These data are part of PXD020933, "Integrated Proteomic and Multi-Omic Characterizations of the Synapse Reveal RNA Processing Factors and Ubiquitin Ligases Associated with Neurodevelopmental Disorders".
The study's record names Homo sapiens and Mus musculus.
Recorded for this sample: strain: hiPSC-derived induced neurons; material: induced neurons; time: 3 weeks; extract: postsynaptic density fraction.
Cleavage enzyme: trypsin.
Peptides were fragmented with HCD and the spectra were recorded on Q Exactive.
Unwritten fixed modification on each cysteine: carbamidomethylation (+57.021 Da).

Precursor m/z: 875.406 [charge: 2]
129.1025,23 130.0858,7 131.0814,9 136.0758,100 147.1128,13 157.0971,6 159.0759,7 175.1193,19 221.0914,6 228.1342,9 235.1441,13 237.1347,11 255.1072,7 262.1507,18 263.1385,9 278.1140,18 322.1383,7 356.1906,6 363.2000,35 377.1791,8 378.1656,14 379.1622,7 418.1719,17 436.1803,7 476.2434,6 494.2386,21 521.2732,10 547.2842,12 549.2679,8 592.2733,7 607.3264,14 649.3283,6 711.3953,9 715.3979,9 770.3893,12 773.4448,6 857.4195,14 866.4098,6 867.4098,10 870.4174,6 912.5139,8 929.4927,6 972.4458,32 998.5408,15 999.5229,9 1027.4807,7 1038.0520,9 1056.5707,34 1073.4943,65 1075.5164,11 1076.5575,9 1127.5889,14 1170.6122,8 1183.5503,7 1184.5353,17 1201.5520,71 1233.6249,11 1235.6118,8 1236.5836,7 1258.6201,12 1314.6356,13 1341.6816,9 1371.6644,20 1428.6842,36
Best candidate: SAYGGLQTS[+27.9949]SYLMSTR
Chance of being right: 85%
Could also be: nothing close
Modifications: formylation on S9 | Matched intensity: 62% | Backbone bonds with an ion: 13 of 15 | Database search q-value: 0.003 | Organism: Homo sapiens | Precursor neutral mass: 1748.797 Da | Residues the ladder does not order: S1-A2, S14-T15
Peak annotations: imm(Y) = 136.0758 | y(10) = 1201.5520 | y(9) = 1073.4943 | y(13) = 1428.6842 | y(3) = 363.2000 | y(8) = 972.4458 | y(4) = 494.2386 | y(12) = 1371.6644 | y(1) = 175.1193 | internal YGG = 278.1140 | y(10)-NH3 = 1184.5353 | b(5)-H2O = 418.1719 | y(5) = 607.3264 | y(7) = 857.4195 | y(11) = 1314.6356 | y(6) = 770.3893 | a(6) = 521.2732 | internal GGL = 228.1342 | a(2) = 131.0814 | b(6) = 549.2679 | b(2) = 159.0759 | b(5) = 436.1803 | b(3) = 322.1383 | b(4) = 379.1622 | y(10)-H2O^2+ = 592.2733 | y(10)-H2O = 1183.5503 | internal GGLQ = 356.1906 | internal YG = 221.0914 | p-H2O^2+ = 866.4098